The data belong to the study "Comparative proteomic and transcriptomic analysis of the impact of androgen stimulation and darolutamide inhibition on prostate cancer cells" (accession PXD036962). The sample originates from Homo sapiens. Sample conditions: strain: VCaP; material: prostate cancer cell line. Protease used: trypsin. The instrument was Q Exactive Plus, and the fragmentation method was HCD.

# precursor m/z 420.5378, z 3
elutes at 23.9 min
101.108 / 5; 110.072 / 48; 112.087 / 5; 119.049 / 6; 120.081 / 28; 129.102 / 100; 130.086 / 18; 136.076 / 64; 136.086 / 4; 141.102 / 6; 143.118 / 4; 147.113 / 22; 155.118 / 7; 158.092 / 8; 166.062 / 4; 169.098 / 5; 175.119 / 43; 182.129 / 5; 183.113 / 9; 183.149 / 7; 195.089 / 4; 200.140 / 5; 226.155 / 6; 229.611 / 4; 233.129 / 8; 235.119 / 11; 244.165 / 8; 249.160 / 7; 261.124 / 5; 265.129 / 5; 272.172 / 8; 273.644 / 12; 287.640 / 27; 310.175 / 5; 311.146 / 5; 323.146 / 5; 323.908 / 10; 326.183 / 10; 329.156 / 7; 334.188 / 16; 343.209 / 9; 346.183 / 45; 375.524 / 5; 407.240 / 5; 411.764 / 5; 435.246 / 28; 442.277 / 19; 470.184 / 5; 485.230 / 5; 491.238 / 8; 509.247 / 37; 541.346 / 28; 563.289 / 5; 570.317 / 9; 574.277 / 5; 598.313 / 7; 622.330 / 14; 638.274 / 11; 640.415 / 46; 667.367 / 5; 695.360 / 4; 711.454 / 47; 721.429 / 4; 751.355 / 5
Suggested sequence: APHNAM(ox)LYGNR
Conf.: very strong, 99%
Monoisotopic mass: 1258.5877 Da
Bond coverage: 6 of 10
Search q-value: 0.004
Source protein: WD and tetratricopeptide repeats protein 1 (WDTC1, Q8N5D0)
Protein positions: 392-402
Observed mass: 1258.592 Da
Order taken from the database: A1-P2, H3-A5, G9-N10
Assigned peaks: [(175.119, "y1"), (346.183, "y3"), (509.247, "y4"), (622.330, "y5"), (169.098, "b2"), (491.238, "b5"), (638.274, "b6"), (751.355, "b7"), (158.092, "y1-NH3"), (329.156, "y3-NH3"), (574.277, "b6-CH4SO"), (141.102, "a2"), (323.146, "internal-HNA"), (470.184, "internal-HNAM(ox)"), (110.072, "imm H"), (112.087, "imm R-NH3"), (136.076, "imm Y")]